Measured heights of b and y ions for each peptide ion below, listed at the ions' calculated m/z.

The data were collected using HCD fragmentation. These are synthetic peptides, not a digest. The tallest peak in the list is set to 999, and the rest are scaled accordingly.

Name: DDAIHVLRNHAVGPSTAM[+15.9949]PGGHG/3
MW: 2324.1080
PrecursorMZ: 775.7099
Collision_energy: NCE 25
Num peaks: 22
213.098 133 y2
270.120 67 y3
302.098 200 b3
424.194 400 y5
464.203 67 y10++
552.241 133 b5
586.302 400 b10++
621.821 799 b11++
651.310 133 b6
671.355 999 b12++
699.865 466 b13++
748.392 133 b14++
764.394 67 b7
837.910 200 y17++
877.950 67 b17++
887.444 266 y18++
927.399 200 y10
951.468 333 b18++
955.974 333 y19++
984.420 400 y11
1057.016 133 b21++
1083.489 200 y12

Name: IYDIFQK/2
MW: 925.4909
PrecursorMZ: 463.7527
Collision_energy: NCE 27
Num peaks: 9
147.113 18 y1
275.171 158 y2
277.155 123 b2
392.182 158 b3
422.240 245 y3
505.266 53 b4
535.324 228 y4
650.351 999 y5
813.414 929 y6

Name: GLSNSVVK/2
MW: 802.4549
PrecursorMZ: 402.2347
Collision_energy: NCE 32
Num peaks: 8
147.113 180 y1
171.113 190 b2
246.181 330 y2
258.145 20 b3
345.250 70 y3
432.282 150 y4
546.325 110 y5
633.357 999 y6

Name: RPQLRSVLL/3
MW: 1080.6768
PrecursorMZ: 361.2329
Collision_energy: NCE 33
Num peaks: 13
132.102 490 y1
191.614 10 b3++
245.186 40 y2
254.161 110 b2
326.206 500 b5++
369.722 999 b6++
382.220 40 b3
419.256 549 b7++
475.798 160 b8++
495.304 60 b4
651.405 10 b5
738.437 20 b6
837.505 100 b7

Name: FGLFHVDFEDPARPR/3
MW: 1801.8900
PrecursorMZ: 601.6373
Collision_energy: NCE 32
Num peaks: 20
175.119 20 y1
205.097 80 b2
272.172 40 y2
298.685 999 y5++
318.181 100 b3
356.198 60 y6++
494.254 120 y8++
551.767 120 y9++
596.363 160 y5
601.302 240 y10++
602.309 300 b5
669.831 240 y11++
701.377 40 b6
711.390 10 y6
743.365 100 y12++
799.907 20 y13++
816.404 30 b7
828.418 30 y14++
987.501 10 y8
1207.542 50 b10

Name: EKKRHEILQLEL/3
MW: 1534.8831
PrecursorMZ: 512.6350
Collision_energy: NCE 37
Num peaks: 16
132.102 450 y1
261.145 20 y2
404.725 50 b6++
461.267 200 b7++
502.287 30 y4
517.809 420 b8++
581.838 999 b9++
615.371 130 y5
638.380 430 b10++
679.400 20 b5
702.902 150 b11++
728.455 50 y6
808.442 60 b6
921.526 90 b7
1034.611 90 b8
1162.669 50 b9

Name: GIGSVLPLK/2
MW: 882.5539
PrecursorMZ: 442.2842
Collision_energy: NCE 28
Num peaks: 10
147.113 70 y1
171.113 260 b2
228.134 40 b3
260.197 20 y2
315.166 10 b4
357.250 579 y3
470.334 110 y4
569.402 60 y5
656.434 70 y6
713.456 999 y7

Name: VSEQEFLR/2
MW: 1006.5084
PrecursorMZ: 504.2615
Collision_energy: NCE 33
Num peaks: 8
175.119 519 y1
187.108 140 b2
288.203 180 y2
435.271 250 y3
564.314 360 y4
692.373 500 y5
821.415 559 y6
908.447 999 y7

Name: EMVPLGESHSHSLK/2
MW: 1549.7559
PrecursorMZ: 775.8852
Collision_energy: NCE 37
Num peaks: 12
147.113 340 y1
261.090 999 b2
347.229 120 y3
484.288 160 y4
491.241 180 y9++
547.783 140 y10++
571.320 320 y5
596.309 270 y11++
795.411 300 y7
981.475 609 y9
1094.559 370 y10
1191.612 779 y11

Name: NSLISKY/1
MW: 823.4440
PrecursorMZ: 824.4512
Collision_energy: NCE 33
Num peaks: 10
202.082 310 b2
310.176 220 y2
315.166 999 b3
397.208 330 y3
428.250 170 b4
510.292 130 y4
515.282 60 b5
623.376 50 y5
643.377 10 b6
710.408 20 y6